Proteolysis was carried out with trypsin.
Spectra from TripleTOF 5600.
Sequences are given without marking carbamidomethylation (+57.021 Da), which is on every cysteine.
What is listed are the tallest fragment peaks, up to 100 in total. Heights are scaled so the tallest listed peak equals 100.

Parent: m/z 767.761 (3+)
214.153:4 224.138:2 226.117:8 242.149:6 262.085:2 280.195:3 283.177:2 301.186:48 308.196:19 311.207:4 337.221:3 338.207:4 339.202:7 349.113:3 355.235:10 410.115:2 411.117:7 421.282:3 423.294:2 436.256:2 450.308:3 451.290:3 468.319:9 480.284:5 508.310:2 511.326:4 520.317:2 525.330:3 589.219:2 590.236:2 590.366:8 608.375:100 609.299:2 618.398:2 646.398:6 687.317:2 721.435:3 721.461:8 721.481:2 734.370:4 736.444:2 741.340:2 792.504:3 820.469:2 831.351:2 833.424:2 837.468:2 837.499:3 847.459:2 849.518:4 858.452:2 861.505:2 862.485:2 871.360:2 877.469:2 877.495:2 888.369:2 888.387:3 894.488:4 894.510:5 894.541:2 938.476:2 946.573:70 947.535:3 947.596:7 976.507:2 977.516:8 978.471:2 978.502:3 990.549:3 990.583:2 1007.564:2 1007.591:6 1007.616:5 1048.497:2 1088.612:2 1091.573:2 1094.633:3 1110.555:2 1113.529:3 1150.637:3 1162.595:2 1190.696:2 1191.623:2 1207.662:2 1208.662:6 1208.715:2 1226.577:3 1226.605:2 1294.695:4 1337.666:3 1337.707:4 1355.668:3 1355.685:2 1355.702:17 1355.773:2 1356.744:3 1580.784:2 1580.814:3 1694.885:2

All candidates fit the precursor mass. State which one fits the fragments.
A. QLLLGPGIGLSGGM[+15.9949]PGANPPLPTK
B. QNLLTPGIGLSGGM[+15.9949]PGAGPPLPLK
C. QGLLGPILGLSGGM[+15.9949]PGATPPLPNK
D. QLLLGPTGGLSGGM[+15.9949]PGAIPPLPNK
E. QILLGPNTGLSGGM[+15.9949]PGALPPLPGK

The answer is E.

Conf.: high
Peak labels: y3 = 301.186, y5 = 511.326, y6 = 608.375, y7 = 721.461, y8 = 792.504, y9 = 849.518, y10 = 946.573, y12 = 1150.637, y13 = 1207.662, y14 = 1294.695, b2 = 242.149, b3 = 355.235, b4 = 468.319, b5 = 525.330, b7 = 736.444, b8 = 837.468, b9 = 894.510, b10 = 1007.591, b11 = 1094.633, b13 = 1208.662, b14 = 1355.702, b17 = 1580.814, y3-H2O = 283.177, b2-H2O = 224.138, b3-H2O = 337.221, b3-NH3 = 338.207, b4-H2O = 450.308, b4-NH3 = 451.290, b5-NH3 = 508.310, b8-NH3 = 820.469, b9-NH3 = 877.469, b10-NH3 = 990.549, b13-NH3 = 1191.623, b14-H2O = 1337.707, a2 = 214.153, internal GGM[+15.9949] = 262.085, internal LPP = 308.196, internal PGAL = 339.202, internal LPPL = 421.282, internal PGALP = 436.256